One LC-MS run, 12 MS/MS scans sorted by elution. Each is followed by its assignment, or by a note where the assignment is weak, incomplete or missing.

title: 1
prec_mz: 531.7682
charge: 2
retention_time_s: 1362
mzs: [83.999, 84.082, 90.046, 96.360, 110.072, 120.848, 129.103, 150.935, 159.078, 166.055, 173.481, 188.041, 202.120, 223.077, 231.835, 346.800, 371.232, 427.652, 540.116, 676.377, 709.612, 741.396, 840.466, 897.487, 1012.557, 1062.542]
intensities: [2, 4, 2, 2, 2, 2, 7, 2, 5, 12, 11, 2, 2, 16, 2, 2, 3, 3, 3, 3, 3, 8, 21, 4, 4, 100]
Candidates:
* KLEGGQQVGM[Oxidation] [90%]
Modifications: oxidation on M10
Share of listed intensity explained: 76%
Taxon: Homo sapiens
Precursor neutral mass: 1061.522 Da
Ion assignments:
84.082 → imm(K-NH3)
159.078 → y2-CH4SO
166.055 → y1
223.077 → y2
371.232 → b3
741.396 → b7
840.466 → b8
897.487 → b9
1062.542 → parent

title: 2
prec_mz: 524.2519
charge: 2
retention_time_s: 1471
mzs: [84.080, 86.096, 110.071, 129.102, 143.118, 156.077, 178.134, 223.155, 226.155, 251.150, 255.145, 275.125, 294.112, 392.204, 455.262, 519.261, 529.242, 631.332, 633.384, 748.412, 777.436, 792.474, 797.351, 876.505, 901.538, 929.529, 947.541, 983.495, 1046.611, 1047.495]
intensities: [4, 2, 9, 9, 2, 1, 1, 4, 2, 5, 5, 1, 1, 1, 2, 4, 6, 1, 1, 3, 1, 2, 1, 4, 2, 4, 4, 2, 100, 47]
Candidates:
* HLYDPKM[Oxidation]Q [90%]
Modifications: oxidation on M7
Share of listed intensity explained: 37%
Taxon: Homo sapiens
Precursor neutral mass: 1046.489 Da
Ion assignments:
84.080 → imm(K-NH3)
86.096 → imm(L/I)
110.071 → imm(H)
223.155 → a2
251.150 → b2
294.112 → y2
455.262 → y4-CH4SO
519.261 → y4
529.242 → b4
797.351 → y6
1047.495 → parent
Likely co-fragmented peptide: GLKDKIHHV/2 at m/z 523.81, with y2 255.145, y3 392.204, y5 633.384, y6 748.412, b7 792.474, y7 876.505, b8 929.529

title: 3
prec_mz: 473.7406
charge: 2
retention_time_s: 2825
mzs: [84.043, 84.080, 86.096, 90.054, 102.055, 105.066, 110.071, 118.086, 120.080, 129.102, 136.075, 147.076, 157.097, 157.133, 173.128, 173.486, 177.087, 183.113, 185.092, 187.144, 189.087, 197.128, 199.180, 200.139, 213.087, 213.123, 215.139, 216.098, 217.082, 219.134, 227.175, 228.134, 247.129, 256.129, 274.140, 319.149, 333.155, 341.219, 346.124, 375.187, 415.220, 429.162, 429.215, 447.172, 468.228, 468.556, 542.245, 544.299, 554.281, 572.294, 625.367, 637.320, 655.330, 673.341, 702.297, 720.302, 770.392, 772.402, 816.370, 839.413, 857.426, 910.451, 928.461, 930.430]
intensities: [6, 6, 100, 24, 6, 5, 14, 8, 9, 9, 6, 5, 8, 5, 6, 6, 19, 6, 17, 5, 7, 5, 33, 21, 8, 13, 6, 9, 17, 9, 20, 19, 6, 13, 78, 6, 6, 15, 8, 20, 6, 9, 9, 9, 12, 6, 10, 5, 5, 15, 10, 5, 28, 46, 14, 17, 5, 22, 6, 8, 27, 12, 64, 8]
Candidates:
* LLSEETPSA [99%]
Modifications: none
Share of listed intensity explained: 59%
Taxon: Homo sapiens
Precursor neutral mass: 945.467 Da
Ion assignments:
84.043 → imm(E-H2O)
86.096 → imm(L/I)
90.054 → y1
102.055 → imm(E)
157.097 → int(PS-CO)
177.087 → y2
185.092 → int(PS)
189.087 → int(SE-CO)
199.180 → a2
217.082 → int(SE)
227.175 → b2
256.129 → y3-H2O
274.140 → y3
346.124 → int(SEE)
375.187 → y4
447.172 → int(SEET)
544.299 → a5
554.281 → b5-H2O
572.294 → b5
655.330 → b6-H2O
673.341 → b6
702.297 → y7-H2O
720.302 → y7
770.392 → b7
839.413 → b8-H2O
857.426 → b8

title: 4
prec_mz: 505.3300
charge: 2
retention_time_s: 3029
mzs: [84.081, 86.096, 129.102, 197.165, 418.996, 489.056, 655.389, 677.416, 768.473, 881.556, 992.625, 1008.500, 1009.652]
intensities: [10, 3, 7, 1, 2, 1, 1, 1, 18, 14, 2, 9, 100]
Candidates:
* KLGNVRPLL [90%]
* KLLKKHKD [5%]
More than one sequence is compatible with the scan.
Modifications: none
Share of listed intensity explained: 86%
Taxon: Homo sapiens
Precursor neutral mass: 1008.645 Da
Ion assignments (first sequence):
84.081 → imm(K-NH3)
86.096 → imm(L/I)
768.473 → y7
881.556 → y8
1009.652 → parent

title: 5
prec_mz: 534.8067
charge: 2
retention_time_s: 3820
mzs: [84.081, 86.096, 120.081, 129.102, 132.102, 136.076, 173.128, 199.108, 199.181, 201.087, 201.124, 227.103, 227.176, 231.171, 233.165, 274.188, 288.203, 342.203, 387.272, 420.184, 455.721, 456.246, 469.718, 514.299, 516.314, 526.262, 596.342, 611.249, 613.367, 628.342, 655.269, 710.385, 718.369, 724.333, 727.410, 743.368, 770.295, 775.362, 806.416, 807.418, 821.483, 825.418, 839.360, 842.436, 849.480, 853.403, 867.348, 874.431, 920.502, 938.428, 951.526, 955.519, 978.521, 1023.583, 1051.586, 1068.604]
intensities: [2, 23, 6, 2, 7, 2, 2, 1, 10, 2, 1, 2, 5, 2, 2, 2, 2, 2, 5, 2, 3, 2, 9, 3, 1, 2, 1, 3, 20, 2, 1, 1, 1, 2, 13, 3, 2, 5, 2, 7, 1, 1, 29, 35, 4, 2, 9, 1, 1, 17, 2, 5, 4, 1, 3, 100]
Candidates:
* LLDNPELRV [99%]
Modifications: none
Share of listed intensity explained: 60%
Taxon: Homo sapiens
Precursor neutral mass: 1067.599 Da
Ion assignments:
86.096 → imm(L/I)
199.181 → a2
227.176 → b2
274.188 → y2
342.203 → b3
387.272 → y3
456.246 → b4
516.314 → y4
596.342 → y5-NH3
613.367 → y5
710.385 → y6-NH3
727.410 → y6
825.418 → y7-NH3
842.436 → y7
951.526 → b8
955.519 → y8
1068.604 → parent

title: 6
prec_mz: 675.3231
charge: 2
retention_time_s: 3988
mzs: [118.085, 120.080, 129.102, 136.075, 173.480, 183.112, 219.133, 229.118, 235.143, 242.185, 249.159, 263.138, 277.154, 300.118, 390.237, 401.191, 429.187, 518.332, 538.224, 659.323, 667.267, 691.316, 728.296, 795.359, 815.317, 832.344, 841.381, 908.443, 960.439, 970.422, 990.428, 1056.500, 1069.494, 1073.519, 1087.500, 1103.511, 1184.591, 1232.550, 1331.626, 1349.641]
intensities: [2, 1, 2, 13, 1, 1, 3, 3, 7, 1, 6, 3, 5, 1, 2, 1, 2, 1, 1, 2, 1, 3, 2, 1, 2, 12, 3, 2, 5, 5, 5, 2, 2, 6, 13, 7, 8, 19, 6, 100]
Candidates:
* YVSGFHPSDIEV [90%]
Modifications: none
Share of listed intensity explained: 32%
Taxon: Homo sapiens
Precursor neutral mass: 1348.632 Da
Ion assignments:
118.085 → y1
120.080 → imm(F)
136.075 → imm(Y)
229.118 → y2-H2O
235.143 → a2
263.138 → b2
300.118 → int(PSD)
429.187 → int(SGFH)
659.323 → y6
691.316 → b6
990.428 → b9
1069.494 → y10-H2O
1087.500 → y10
1103.511 → b10
1232.550 → b11
Likely co-fragmented peptide: YLIKPPDNNEF/2 at m/z 675.34, with b2 277.154, b3 390.237, b4 518.332, y7 832.344, y8 960.439, y9 1073.519, b10 1184.591

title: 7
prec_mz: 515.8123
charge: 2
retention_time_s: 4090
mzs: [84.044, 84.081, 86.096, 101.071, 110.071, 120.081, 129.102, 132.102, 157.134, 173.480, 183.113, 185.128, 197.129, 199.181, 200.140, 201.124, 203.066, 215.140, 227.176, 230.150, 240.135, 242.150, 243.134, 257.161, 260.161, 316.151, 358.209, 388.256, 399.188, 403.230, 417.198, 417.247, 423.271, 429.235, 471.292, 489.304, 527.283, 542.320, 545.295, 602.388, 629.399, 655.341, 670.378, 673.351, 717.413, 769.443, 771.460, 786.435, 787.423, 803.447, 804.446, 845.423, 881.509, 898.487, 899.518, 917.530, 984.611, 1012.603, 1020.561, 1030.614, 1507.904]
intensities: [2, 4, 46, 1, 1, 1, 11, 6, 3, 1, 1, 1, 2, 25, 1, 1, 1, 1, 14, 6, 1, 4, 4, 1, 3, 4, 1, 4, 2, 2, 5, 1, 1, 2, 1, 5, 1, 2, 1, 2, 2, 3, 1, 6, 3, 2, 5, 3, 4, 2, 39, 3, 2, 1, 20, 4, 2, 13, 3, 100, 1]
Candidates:
* LLSDLTKQI [99%]
Modifications: none
Share of listed intensity explained: 83%
Taxon: Homo sapiens
Precursor neutral mass: 1029.610 Da
Ion assignments:
84.044 → imm(Q-NH3)
84.081 → imm(K-NH3)
86.096 → imm(L/I)
101.071 → imm(Q)
132.102 → y1
183.113 → int(LS-H2O)
197.129 → int(LT-H2O)
199.181 → a2
201.124 → int(LS)
203.066 → int(SD)
215.140 → int(LT)
227.176 → b2
230.150 → int(TK)
242.150 → y2-H2O
243.134 → y2-NH3
257.161 → int(KQ)
260.161 → y2
316.151 → int(LSD)
358.209 → int(TKQ)
388.256 → y3
417.198 → int(SDLT)
429.235 → b4
471.292 → y4-H2O
489.304 → y4
542.320 → b5
602.388 → y5
717.413 → y6
771.460 → b7
786.435 → y7-H2O
787.423 → y7-NH3
804.446 → y7
881.509 → b8-H2O
899.518 → b8
917.530 → y8
1030.614 → parent

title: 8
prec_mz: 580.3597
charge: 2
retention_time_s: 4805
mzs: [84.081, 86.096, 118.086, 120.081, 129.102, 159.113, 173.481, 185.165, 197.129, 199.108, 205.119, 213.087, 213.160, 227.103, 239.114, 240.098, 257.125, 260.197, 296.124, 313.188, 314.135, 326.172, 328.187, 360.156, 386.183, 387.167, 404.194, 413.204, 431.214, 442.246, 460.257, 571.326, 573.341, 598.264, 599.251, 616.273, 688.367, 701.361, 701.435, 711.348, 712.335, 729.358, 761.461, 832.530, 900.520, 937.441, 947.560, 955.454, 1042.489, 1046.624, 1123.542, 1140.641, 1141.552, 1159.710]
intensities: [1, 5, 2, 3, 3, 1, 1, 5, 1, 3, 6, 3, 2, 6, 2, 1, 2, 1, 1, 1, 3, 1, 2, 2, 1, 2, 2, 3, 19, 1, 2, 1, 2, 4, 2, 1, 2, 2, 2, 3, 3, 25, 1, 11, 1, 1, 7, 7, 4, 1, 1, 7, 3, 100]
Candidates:
* VLDPSKFLKI [90%]
Modifications: none
Share of listed intensity explained: 50%
Taxon: Homo sapiens
Precursor neutral mass: 1158.705 Da
Ion assignments:
84.081 → imm(K-NH3)
86.096 → imm(L/I)
120.081 → imm(F)
185.165 → a2
213.160 → b2
260.197 → y2
328.187 → b3
442.246 → b8-NH3^2
832.530 → y7
900.520 → b8
947.560 → y8
1159.710 → parent
Likely co-fragmented peptide: QQFPDIPESV/2 at m/z 580.29, with y1 118.086, y2 205.119, b2 257.125, b3 404.194, y4 431.214, b5 616.273, b6 729.358, b8 955.454, b9 1042.489

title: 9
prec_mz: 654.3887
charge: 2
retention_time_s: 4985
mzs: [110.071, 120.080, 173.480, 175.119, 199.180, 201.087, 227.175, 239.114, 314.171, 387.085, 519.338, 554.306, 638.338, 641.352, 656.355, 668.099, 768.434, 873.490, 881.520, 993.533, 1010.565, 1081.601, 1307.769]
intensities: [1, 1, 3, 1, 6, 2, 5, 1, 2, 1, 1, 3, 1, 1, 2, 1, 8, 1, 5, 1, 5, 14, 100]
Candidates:
* LLAELLTHLER [99%]
Modifications: none
Share of listed intensity explained: 90%
Taxon: Homo sapiens
Precursor neutral mass: 1306.763 Da
Ion assignments:
110.071 → imm(H)
175.119 → y1
199.180 → a2
227.175 → b2
314.171 → int(LAE)
554.306 → y4
768.434 → y6
881.520 → y7
993.533 → y8-NH3
1010.565 → y8
1081.601 → y9
1307.769 → parent

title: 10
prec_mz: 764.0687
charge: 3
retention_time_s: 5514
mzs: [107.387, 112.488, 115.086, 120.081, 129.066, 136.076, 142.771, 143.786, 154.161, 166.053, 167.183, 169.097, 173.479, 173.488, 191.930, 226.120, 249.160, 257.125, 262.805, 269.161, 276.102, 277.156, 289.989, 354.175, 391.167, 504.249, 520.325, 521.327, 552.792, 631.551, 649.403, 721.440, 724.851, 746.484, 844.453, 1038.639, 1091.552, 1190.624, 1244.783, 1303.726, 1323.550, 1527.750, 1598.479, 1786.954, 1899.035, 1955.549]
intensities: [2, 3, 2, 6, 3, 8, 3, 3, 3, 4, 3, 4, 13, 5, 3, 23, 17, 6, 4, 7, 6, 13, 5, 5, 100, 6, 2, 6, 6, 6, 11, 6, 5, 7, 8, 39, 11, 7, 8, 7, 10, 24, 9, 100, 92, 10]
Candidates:
* YIFQPQQSVVLQQQVIPQM[Oxidation] [90%]
Modifications: oxidation on M19
Share of listed intensity explained: 51%
Taxon: Homo sapiens
Precursor neutral mass: 2289.184 Da
Ion assignments:
120.081 → imm(F)
136.076 → imm(Y)
166.053 → y1
226.120 → int(QP)
249.160 → a2
257.125 → int(QQ)
276.102 → y2-H2O
277.156 → b2
354.175 → int(QPQ)
391.167 → y3
504.249 → y4
1091.552 → b9
1190.624 → b10
1303.726 → b11
1786.954 → b15

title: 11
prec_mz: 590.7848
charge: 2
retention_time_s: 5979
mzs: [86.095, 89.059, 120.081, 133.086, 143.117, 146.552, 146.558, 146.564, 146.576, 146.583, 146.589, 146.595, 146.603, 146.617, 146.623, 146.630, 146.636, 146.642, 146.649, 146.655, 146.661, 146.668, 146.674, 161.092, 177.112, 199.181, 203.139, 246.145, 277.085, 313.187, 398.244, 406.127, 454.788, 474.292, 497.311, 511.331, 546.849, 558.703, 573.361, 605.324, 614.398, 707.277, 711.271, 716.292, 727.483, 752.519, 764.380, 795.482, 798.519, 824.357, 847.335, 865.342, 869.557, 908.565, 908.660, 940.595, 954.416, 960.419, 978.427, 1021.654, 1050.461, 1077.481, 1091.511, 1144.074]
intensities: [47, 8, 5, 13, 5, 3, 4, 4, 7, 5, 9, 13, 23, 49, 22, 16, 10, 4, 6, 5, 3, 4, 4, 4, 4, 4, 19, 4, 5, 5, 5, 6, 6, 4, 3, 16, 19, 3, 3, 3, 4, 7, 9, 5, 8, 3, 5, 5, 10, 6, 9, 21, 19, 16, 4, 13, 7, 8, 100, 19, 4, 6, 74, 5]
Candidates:
* GLM[Oxidation]EEMSALLA [50%]
* GLMEEM[Oxidation]SALLA [35%]
The site of the modification is ambiguous.
Taxon: Homo sapiens
Precursor neutral mass: 1179.555 Da
Ion assignments (first sequence):
86.095 → imm(L/I)
143.117 → a2
203.139 → y2
406.127 → int(M[Oxidation]EE)
474.292 → y5
707.277 → b6
847.335 → b8-H2O
865.342 → b8
960.419 → b9-H2O
978.427 → b9
1091.511 → b10

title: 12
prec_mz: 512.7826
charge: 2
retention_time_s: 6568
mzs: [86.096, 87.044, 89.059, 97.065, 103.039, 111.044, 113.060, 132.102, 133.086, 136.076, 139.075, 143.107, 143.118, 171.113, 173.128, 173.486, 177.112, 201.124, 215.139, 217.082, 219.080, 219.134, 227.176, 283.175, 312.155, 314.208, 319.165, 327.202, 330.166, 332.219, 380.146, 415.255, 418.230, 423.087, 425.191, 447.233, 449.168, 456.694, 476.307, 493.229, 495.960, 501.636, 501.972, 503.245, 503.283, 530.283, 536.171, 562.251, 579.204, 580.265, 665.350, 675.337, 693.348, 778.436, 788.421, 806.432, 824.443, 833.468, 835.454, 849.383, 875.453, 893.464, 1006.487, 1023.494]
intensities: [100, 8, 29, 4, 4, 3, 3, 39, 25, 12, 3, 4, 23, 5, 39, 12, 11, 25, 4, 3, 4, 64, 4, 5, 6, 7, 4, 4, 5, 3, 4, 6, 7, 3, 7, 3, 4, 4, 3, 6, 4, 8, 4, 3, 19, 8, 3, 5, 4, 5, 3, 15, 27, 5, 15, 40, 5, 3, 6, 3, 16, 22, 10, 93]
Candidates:
* SLLTDYISL [99%]
Modifications: none
Share of listed intensity explained: 58%
Taxon: Homo sapiens
Precursor neutral mass: 1023.551 Da
Ion assignments:
86.096 → imm(L/I)
132.102 → y1
136.076 → imm(Y)
173.128 → a2
201.124 → b2
215.139 → int(LT)
217.082 → int(TD)
219.134 → y2
227.176 → int(LL)
312.155 → int(LTD-H2O)
314.208 → b3
330.166 → int(LTD)
332.219 → y3
380.146 → int(TDY)
415.255 → b4
493.229 → int(LTDY)
530.283 → b5
665.350 → a6
675.337 → b6-H2O
693.348 → b6
778.436 → a7
788.421 → b7-H2O
806.432 → b7
824.443 → y7
875.453 → b8-H2O
893.464 → b8

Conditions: The sample originates from Homo sapiens. These peptides were analyzed without prior protease digestion. Acquired on Orbitrap Fusion.